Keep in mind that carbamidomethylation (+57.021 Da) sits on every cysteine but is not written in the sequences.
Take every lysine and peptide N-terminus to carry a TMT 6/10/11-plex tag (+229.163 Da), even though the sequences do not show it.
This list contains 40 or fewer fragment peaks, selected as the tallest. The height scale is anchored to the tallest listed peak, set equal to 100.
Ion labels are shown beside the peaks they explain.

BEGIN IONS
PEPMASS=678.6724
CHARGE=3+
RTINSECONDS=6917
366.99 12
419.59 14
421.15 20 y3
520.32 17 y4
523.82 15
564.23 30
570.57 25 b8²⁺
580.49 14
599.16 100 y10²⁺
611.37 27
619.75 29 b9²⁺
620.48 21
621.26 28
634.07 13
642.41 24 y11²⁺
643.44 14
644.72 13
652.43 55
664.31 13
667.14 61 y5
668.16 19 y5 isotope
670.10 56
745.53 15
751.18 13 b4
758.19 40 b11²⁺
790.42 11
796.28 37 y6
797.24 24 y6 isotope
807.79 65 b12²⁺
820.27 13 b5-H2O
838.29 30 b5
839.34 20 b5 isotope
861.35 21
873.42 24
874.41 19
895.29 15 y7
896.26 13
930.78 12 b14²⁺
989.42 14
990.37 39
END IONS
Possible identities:
1) LM[+15.9949]FNSPGFVEFVMDR (99%)
Formula: C90[13C]4H141N20[15N]O25S2
Mass error: +0.0 ppm
Share of listed intensity explained: 54%
Protein: 26S proteasome non-ATPase regulatory subunit 5 (Psmd5, Q8BJY1)
Stretches of unproven order: L1-N4, P6-F8, M13-D14

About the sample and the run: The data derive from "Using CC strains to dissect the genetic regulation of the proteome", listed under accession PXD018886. The sample was sourced from Mus musculus. Experimental condition: material: liver; strain: Collaborative Cross inbred strains (mixed); mixed: 10 Collaborative Cross mice of both sexes plus pooled reference channel. The proteins had been digested by trypsin. How were the spectra acquired? On Orbitrap Fusion Lumos, using CID. Fragment tolerance: 0.5 m/z.